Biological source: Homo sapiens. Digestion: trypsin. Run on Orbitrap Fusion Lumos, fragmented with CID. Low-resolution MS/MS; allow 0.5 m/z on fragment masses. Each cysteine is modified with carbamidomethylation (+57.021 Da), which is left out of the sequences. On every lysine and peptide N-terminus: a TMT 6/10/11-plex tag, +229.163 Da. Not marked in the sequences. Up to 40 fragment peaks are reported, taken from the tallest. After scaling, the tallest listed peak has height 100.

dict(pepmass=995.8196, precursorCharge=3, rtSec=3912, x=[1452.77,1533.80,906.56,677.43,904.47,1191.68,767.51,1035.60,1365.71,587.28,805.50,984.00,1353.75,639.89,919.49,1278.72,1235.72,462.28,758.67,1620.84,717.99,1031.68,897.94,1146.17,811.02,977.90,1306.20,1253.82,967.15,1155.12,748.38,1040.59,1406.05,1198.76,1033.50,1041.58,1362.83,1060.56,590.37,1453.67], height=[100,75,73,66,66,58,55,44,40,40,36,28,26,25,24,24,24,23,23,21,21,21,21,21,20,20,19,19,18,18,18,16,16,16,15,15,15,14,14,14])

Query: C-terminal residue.
Arginine [R].

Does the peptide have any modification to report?
Negative.

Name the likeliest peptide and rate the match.
SQSSEGVSSLSSSPSNSLETQSQSLSR [99%]

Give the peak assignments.
462.28 -> y4, 590.37 -> y5, 639.89 -> b11++, 677.43 -> y6, 717.99 -> b13-H2O++, 748.38 -> b5, 758.67 -> y14-H2O++, 767.51 -> y14++, 805.50 -> y7 or b6, 811.02 -> y15++, 897.94 -> y17++, 904.47 -> b7, 906.56 -> y8, 919.49 -> b17++, 967.15 -> b18-H2O++, 1031.68 -> b19-H2O++, 1035.60 -> y9, 1040.59 -> b19++, 1060.56 -> b9-H2O, 1146.17 -> b21-H2O++, 1155.12 -> b21++, 1191.68 -> b10, 1198.76 -> b22++, 1235.72 -> y11, 1253.82 -> b23-H2O++, 1278.72 -> b11, 1306.20 -> b24++, 1353.75 -> b25-H2O++, 1362.83 -> b25++, 1365.71 -> b12, 1406.05 -> b26++, 1452.77 -> b13, 1453.67 -> b13 13C, 1533.80 -> y14, 1620.84 -> y15

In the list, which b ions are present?
b5, b7, b10, b11, b12, b13, b17, b19, b21, b22, b24, b25 and b26.